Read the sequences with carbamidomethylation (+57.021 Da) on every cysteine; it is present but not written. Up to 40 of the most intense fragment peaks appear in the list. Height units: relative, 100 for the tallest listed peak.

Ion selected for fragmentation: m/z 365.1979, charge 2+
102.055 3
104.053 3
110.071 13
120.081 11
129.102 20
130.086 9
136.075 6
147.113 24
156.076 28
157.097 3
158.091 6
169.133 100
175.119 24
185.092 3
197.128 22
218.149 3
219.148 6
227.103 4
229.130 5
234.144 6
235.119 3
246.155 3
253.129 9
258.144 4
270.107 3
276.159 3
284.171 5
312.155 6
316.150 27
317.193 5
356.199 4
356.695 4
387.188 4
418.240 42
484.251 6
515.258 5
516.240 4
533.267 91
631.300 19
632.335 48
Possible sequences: {"PVDTAAR": 0.99}
Modifications: none
Chemical formula: C30H52N10O11
Mass error: -0.6 ppm
Share of listed intensity explained: 66%
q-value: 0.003
Source protein: Eukaryotic translation initiation factor 4B (EIF4B, P23588)
Taxon: Homo sapiens
Neutral mass: 728.381 Da
Interpreted peaks:
y1-NH3+ 158.091
a2+ 169.133
y1+ 175.119
b2+ 197.128
y2-NH3+ 229.130
y2+ 246.155
b3+ 312.155
internal-VDT 316.150
y3+ 317.193
internal-VDTA 387.188
y4+ 418.240
y5-H2O+ 515.258
y5-NH3+ 516.240
y5+ 533.267
y6+ 632.335

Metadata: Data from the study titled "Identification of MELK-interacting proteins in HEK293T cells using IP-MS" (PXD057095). The material is from Homo sapiens. Sample conditions: strain: HEK293T; material: cell lysate; extract: anti-FLAG immunoprecipitate, 3×FLAG peptide eluate; time: 48 h after transfection. The proteins underwent trypsin digestion. Peptides were fragmented with HCD and the spectra were recorded on Q Exactive HF.